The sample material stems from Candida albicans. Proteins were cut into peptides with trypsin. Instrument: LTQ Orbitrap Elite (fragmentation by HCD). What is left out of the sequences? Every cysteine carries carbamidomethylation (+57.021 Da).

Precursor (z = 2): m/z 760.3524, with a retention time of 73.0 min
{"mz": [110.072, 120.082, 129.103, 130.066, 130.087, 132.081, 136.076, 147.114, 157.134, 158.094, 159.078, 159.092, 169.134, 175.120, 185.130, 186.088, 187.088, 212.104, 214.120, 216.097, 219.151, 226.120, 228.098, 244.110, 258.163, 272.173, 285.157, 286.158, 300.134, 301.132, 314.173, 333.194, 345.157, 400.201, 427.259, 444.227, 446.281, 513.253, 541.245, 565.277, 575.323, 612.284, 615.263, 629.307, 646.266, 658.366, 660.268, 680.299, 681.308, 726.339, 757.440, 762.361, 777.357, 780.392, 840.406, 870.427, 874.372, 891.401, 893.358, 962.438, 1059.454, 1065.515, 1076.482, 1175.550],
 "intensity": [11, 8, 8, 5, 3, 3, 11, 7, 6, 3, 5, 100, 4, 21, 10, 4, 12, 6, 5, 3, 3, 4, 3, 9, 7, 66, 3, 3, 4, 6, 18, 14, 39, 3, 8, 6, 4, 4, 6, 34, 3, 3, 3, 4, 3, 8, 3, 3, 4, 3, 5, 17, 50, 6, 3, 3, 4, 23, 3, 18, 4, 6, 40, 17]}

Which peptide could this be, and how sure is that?
TGWVNANPDGGFER - 0.99

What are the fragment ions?
- 175.12: y1 +R
- 565.28: y5
- 680.30: y6 +D
- 777.36: y7 +P
- 891.40: y8 +N
- 962.44: y9 +A
- 1076.48: y10 +N
- 1175.55: y11 +V
- 159.08: b2 +TG
- 345.16: b3 +W
- 444.23: b4 +V
- 629.31: b6 +NA
- 840.41: b8 +NP
- 158.09: y1-NH3
- 874.37: y8-NH3
- 1059.45: y10-NH3
- 541.25: b5-NH3
- 612.28: b6-NH3
- 186.09: internal NA
- 212.10: internal NP
- 214.12: internal VN
- 244.11: internal GW
- 258.16: internal WV-CO
- 285.16: internal VNA
- 286.16: internal WV
- 300.13: internal NAN
- 400.20: internal WVN
- 120.08: imm. F
- 159.09: imm. W